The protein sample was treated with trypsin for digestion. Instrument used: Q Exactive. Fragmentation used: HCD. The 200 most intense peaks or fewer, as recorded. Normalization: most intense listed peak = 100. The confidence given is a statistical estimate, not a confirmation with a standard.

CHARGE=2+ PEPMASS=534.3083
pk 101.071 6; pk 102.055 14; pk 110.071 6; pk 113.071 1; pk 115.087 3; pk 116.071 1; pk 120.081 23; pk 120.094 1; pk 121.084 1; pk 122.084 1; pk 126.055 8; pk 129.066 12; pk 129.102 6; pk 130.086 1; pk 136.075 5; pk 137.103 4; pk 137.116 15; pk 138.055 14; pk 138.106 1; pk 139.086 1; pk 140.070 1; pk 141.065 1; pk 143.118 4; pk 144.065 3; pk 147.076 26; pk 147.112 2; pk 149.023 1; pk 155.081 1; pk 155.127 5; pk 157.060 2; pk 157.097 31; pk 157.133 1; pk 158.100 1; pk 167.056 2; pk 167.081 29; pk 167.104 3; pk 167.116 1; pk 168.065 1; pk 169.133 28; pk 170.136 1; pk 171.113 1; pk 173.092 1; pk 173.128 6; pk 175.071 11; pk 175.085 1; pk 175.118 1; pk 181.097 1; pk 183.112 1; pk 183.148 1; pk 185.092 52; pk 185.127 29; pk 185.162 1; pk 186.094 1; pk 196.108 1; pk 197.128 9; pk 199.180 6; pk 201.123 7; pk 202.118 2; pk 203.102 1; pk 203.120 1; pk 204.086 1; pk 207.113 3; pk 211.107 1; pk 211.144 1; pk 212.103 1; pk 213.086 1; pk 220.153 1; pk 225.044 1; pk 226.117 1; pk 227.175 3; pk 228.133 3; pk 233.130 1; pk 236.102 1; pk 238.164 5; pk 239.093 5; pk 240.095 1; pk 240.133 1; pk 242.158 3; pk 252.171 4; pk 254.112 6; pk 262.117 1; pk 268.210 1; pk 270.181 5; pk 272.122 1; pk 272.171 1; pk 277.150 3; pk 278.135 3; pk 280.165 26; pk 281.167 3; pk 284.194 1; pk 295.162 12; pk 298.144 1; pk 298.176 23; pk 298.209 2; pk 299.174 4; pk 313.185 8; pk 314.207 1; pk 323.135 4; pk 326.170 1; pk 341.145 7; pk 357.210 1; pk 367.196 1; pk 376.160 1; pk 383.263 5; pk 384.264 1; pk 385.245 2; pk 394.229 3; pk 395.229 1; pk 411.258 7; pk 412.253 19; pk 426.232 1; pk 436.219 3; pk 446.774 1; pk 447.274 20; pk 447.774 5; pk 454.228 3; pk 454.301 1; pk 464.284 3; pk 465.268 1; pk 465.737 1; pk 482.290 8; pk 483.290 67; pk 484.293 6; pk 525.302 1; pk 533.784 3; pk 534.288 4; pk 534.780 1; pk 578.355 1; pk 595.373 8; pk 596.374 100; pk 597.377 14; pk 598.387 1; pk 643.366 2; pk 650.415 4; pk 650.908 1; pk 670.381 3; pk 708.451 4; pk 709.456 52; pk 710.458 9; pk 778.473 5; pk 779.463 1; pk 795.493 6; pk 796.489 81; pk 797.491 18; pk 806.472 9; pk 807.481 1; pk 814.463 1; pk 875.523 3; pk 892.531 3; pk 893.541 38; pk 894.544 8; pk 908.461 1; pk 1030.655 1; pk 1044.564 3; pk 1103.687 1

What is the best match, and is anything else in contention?
SSPSILAVQR[Label:13C(6)15N(4)]
How sure: 99%
Alternatives: none

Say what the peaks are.
imm(Q) 101.071, internal-AV-28 143.118, a(2) 147.076, b(2)-18 157.060, internal-SP-28 157.097, internal-SP-28 iso1 158.100, internal-SP-18 167.081, y(1)-18 167.116, internal-AV 171.113, internal-SI-28 173.128, b(2) 175.071, internal-SI-18 183.112, internal-SP 185.092, y(1) 185.127, internal-SP iso1 186.094, internal-IL-28 199.180, internal-SI 201.123, internal-IL 227.175, internal-VQ 228.133, b(3)-18 254.112, b(3) 272.122, internal-PSI-18 280.165, internal-PSI-18 iso1 281.167, internal-LAV 284.194, internal-PSI 298.176, internal-ILA 298.209, y(2) 313.185, internal-SIL 314.207, b(4)-18 341.145, internal-SILA 385.245, internal-PSIL 411.258, y(3) 412.253, y(8)^2+ 447.274, y(8)^2+ iso1 447.774, b(5)-18 454.228, y(4) 483.290, y(4) iso1 484.293, precursor-18^2+ 525.302, y(5) 596.374, y(5) iso1 597.377, y(6) 709.456, y(6) iso1 710.458, y(7)-18 778.473, y(7)-17 779.463, y(7) 796.489, y(7) iso1 797.491, y(8)-18 875.523, y(8) 893.541, y(8) iso1 894.544

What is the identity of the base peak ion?
Ion: y(5). m/z: 596.374. Corresponds to the last 5 residues (LAVQR), charge 1+.

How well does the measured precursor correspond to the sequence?
Calculated m/z: 534.3078; error: +1.0 ppm.

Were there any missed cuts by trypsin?
None.

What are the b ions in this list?
b2 and b3.